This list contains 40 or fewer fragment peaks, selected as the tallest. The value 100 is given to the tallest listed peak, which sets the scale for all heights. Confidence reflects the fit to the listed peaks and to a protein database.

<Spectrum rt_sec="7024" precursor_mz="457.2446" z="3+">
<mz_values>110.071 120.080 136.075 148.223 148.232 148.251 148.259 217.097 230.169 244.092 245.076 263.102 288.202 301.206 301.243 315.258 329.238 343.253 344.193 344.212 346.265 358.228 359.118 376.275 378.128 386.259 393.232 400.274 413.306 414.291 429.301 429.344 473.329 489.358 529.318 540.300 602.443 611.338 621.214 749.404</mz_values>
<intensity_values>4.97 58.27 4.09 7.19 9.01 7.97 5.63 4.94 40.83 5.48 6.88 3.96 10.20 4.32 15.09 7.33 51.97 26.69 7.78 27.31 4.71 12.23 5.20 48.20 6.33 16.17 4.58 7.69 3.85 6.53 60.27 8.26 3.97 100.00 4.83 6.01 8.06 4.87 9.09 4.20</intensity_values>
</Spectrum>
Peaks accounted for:
immonium F	120.08
intact tag	230.17
b2	263.10
internal DEN	359.12
y1	376.28
b3	378.13
y2	489.36
y3	602.44
b5	621.21
Match: FDDENFILK(tmt)
Confidence: 0.99
Calculated monoisotopic mass: 1368.7128 Da; Error: -0.6 ppm; Share of listed intensity explained: 44%; Measured neutral mass: 1368.712 Da; Order not shown by the fragments: F1-D2, E4-N5

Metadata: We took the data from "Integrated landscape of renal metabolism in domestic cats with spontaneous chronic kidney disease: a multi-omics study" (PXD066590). The specimen is from Felis catus. Experimental condition: material: kidney cortex. Cleavage enzyme: trypsin. The experiment used Orbitrap Fusion Lumos as its mass spectrometer.